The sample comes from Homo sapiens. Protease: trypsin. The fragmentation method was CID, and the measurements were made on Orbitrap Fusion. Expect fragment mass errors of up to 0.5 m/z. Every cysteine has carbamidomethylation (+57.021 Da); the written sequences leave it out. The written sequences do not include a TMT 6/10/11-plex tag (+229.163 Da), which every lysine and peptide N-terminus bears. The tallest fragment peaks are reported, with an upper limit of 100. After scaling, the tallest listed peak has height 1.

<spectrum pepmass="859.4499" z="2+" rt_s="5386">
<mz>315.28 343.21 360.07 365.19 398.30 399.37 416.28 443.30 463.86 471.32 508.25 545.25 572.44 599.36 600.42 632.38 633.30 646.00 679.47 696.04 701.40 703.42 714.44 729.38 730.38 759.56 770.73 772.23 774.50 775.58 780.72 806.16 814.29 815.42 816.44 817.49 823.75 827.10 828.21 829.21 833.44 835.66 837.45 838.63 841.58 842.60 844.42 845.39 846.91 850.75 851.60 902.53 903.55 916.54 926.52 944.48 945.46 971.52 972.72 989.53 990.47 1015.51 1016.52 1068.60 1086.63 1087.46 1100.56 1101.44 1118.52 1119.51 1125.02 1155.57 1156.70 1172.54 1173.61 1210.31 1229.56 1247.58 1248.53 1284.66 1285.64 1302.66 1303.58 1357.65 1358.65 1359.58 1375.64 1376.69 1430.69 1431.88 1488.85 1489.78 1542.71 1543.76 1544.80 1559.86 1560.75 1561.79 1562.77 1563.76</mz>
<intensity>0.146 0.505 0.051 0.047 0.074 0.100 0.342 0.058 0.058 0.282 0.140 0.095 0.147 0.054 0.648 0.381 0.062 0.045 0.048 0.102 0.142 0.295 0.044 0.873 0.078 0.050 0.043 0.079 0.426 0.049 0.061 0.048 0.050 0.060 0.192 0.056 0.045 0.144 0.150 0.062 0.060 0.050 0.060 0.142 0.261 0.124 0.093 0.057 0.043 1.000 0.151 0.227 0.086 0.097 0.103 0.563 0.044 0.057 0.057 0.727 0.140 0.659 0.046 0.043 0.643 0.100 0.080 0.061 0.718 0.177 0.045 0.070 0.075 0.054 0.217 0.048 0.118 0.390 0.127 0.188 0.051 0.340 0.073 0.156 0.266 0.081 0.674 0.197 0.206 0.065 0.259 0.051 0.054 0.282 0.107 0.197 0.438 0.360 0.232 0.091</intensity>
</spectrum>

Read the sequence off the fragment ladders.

For the precursor at m/z 859.4499 in charge state 2+, the neutral mass is 1716.885 Da.

Start at 19.018 (water plus a proton) and follow the y series from the C-terminus:
y 416.28: +397.26 = a gap, not read here
y 545.25: +128.97 = E
y 632.38: +87.13 = S
y 703.42: +71.04 = A
y 774.50: +71.08 = A
y 902.53: +128.03 = Q
y 989.53: +87.00 = S
y 1118.52: +128.99 = E
y 1247.58: +129.06 = E
y 1375.64: +128.06 = Q
How far from the last y ion to MH+? 342.25 = L/I with the terminal +229.16

b ladder, starting at 1.007 for a proton, read from the N-terminus:
b1 343.21: +342.20 = L/I with the terminal +229.16
b2 471.32: +128.11 = Q
b3 600.42: +129.10 = E
b4 729.38: +128.96 = E
b5 816.44: +87.06 = S
b6 944.48: +128.04 = Q
b7 1015.51: +71.03 = A
b8 1086.63: +71.12 = A
b9 1173.61: +86.98 = S
b10 1302.66: +129.05 = E
b11 1430.69: +128.03 = Q
b12 1543.76: +113.07 = L/I
Interval from the last b ion to the full peptide (MH+ less H2O): 156.12 = R

The peptide matched here is LQEESQAASEQLR; its mass is calculated as 1716.885 Da. Note that the steps do not separate L from I.

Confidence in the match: near certain, 99%
Marked peaks:
a1: 315.28
b1: 343.21
y3-18: 398.30
y3: 416.28
a2: 443.30
b2: 471.32
y4: 545.25
a3: 572.44
b3: 600.42
y5: 632.38
y5 M+1: 633.30
a4: 701.40
y6: 703.42
b4: 729.38
b4 M+1: 730.38
y7: 774.50
y7 M+1: 775.58
b5: 816.44
b5 M+1: 817.49
prec-18(2+): 850.75
y8: 902.53
y8 M+1: 903.55
a6: 916.54
b6-18: 926.52
b6: 944.48
b6 M+1: 945.46
y9-18: 971.52
y9: 989.53
y9 M+1: 990.47
b7: 1015.51
b7 M+1: 1016.52
b8-18: 1068.60
b8: 1086.63
b8 M+1: 1087.46
y10-18: 1100.56
y10: 1118.52
y10 M+1: 1119.51
b9-18: 1155.57
b9-17: 1156.70
b9: 1173.61
y11-18: 1229.56
y11: 1247.58
y11 M+1: 1248.53
b10-18: 1284.66
b10: 1302.66
b10 M+1: 1303.58
y12-18: 1357.65
y12-17: 1358.65
y12-17 M+1: 1359.58
y12: 1375.64
y12 M+1: 1376.69
b11: 1430.69
b11 M+1: 1431.88
b12: 1543.76
b12 M+1: 1544.80